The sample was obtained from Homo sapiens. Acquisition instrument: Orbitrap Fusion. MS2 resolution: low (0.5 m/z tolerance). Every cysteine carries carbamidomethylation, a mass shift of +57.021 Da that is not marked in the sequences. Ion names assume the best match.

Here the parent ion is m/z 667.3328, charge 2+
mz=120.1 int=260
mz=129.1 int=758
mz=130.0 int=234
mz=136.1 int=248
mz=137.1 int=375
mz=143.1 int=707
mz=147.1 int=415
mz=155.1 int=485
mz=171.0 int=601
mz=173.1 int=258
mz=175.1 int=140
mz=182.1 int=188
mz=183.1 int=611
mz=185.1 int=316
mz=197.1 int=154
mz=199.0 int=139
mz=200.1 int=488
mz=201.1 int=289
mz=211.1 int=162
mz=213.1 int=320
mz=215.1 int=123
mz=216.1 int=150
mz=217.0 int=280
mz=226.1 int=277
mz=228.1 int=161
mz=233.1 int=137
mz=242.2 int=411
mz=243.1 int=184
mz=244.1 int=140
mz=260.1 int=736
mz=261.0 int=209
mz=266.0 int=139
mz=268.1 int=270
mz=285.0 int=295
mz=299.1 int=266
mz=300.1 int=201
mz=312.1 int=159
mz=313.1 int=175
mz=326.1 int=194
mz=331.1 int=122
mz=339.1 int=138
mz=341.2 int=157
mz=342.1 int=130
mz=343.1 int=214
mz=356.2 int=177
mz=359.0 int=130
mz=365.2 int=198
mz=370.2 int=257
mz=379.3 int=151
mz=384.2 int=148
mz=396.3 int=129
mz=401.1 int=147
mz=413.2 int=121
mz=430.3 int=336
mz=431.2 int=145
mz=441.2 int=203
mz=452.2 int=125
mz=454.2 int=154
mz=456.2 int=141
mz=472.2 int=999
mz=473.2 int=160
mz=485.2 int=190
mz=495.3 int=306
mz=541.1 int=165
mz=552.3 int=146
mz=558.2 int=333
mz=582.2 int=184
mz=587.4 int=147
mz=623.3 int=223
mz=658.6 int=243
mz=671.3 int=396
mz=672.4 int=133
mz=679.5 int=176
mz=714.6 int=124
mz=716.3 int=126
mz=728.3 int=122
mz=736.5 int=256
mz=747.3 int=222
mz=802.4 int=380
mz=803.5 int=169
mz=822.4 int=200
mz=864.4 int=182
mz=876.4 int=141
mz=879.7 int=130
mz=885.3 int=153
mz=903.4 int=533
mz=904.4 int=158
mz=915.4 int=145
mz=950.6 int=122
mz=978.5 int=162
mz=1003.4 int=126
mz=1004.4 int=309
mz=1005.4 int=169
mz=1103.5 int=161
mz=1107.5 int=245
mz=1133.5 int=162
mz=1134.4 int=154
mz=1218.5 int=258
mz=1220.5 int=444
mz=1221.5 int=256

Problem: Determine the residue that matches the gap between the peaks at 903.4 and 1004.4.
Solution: Gap: 101.0 | Match: threonine (T) | Residue mass: 101.0

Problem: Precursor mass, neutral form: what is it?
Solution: Take the m/z, subtract 1.00728, multiply what remains by 2, and you get 1332.651 Da.

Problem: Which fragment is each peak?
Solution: 155.1 is y1, 343.1 is y3, 430.3 is y4, 558.2 is y5, 671.3 is y6, 802.4 is y7, 903.4 is y8, 452.2 is y8^2, 1004.4 is y9, 1133.5 is y10, 1220.5 is y11, 201.1 is b2, 431.2 is b4, 137.1 is y1-18, 268.1 is y2-18, 326.1 is y3-17, 183.1 is b2-18, 312.1 is b3-18, 173.1 is a2, 413.2 is b4-18 or y4-17, 658.6 is parent-18^2, 672.4 is y6+i, 803.5 is y7+i, 1005.4 is y9+i, 1221.5 is y11+i

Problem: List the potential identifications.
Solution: ISETTMLQSGMK[+8.0142] - high, 99%

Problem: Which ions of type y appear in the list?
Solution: y1, y3, y4, y5, y6, y7, y8, y9, y10 and y11.

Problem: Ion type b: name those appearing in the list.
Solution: b2 and b4.